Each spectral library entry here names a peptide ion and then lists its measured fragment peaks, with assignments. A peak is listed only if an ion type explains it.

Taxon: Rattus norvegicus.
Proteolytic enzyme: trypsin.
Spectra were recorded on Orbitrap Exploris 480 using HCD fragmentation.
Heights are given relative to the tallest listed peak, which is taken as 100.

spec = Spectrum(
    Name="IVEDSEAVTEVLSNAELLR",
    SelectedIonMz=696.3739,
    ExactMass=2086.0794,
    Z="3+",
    data=[
    (175.119,26,"y1"),
    (185.165,49,"a2"),
    (213.160,37,"b2"),
    (231.097,16,"TE internal"),
    (401.289,10,"y3"),
    (530.331,14,"y4"),
    (601.368,19,"y5"),
    (715.413,32,"y6"),
    (744.343,20,"b7"),
    (802.442,100,"y7"),
    (843.413,19,"b8"),
    (915.525,64,"y8"),
    (926.445,13,"b9-H2O"),
    (1014.597,20,"y9"),
    (1055.488,11,"b10-H2O"),
    (1143.644,12,"y10"),
    (1244.686,16,"y11")
]
)
How sure: good

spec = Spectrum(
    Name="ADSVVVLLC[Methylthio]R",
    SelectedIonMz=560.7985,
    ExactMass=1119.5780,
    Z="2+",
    data=[
    (159.076,11,"a2"),
    (159.112,11,"SV-CO internal"),
    (171.150,6,"VV-CO internal"),
    (175.119,9,"y1"),
    (187.072,17,"b2"),
    (187.107,9,"SV internal"),
    (199.144,6,"VV internal"),
    (256.092,30,"b3-H2O"),
    (274.103,22,"b3"),
    (324.114,9,"y2"),
    (345.177,7,"a4"),
    (355.161,24,"b4-H2O"),
    (373.170,10,"b4"),
    (437.200,14,"y3"),
    (454.229,6,"b5-H2O"),
    (550.284,31,"y4"),
    (649.351,75,"y5"),
    (748.420,100,"y6"),
    (847.488,12,"y7"),
    (934.521,19,"y8")
]
)
How sure: firm

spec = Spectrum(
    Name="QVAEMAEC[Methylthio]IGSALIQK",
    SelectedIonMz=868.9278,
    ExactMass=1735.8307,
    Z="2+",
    data=[
    (129.102,61,"y1-H2O"),
    (147.113,57,"y1"),
    (200.139,100,"a2"),
    (201.087,39,"AE internal"),
    (228.135,59,"b2"),
    (242.151,96,"IQ internal"),
    (258.145,31,"y2-NH3"),
    (410.205,25,"b4-H2O"),
    (411.188,51,"b4-NH3"),
    (428.213,26,"b4"),
    (716.434,57,"y7"),
    (829.524,26,"y8"),
    (859.917,65,"precursor-H2O++"),
    (978.517,58,"y9"),
    (1107.556,57,"y10"),
    (1178.592,90,"y11"),
    (1309.625,53,"y12"),
    (1438.679,32,"y13"),
    (1509.715,76,"y14")
]
)
How sure: firm